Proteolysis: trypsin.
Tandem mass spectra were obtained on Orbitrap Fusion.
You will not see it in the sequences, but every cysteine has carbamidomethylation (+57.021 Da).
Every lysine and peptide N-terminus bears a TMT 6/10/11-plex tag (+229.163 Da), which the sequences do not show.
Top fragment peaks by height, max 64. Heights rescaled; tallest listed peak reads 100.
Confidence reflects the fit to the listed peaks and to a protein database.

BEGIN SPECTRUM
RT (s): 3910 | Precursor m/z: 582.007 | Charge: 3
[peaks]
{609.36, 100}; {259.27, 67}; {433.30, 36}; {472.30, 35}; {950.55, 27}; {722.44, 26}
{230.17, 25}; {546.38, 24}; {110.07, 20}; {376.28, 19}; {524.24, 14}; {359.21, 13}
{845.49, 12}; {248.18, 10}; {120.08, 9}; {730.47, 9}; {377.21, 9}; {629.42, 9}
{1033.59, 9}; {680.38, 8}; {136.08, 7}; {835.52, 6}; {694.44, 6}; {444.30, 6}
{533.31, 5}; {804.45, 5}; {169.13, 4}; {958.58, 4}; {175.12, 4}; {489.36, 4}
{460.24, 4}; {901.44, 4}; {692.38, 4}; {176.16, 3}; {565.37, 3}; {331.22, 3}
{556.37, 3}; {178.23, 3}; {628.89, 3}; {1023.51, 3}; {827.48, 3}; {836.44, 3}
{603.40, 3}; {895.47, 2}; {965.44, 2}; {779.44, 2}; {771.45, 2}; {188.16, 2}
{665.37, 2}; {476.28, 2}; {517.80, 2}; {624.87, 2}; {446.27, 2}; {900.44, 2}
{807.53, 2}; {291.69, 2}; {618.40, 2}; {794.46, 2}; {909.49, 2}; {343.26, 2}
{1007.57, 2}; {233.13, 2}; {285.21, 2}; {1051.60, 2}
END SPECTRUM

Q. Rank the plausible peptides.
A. ELHLLN[Deamidated]TM[Oxidation]LGK, probability 0.99

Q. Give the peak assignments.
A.
imm(H) 110.07
intact tag 230.17
a1 331.22
b1 359.21
y1 376.28
y2 433.30
a2 444.30
b2 472.30
y3 546.38
b3 609.36
y4-CH4SO 629.42
b4 722.44
y5-CH4SO 730.47
a5 807.53
b5 835.52
y6-CH4SO 845.49
y6 909.49
b6 950.55
y7-CH4SO 958.58
b7-H2O 1033.59
b7 1051.60

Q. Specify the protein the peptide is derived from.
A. Catabolite control protein A (ccpA, P25144), residues 106 to 116.

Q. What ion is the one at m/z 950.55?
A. The peak at m/z 950.55 belongs to b6, i.e. the first 6 residues (ELHLLN), charge 1+.

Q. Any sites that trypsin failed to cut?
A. None present.

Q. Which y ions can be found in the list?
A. y1, y2, y3 and y6.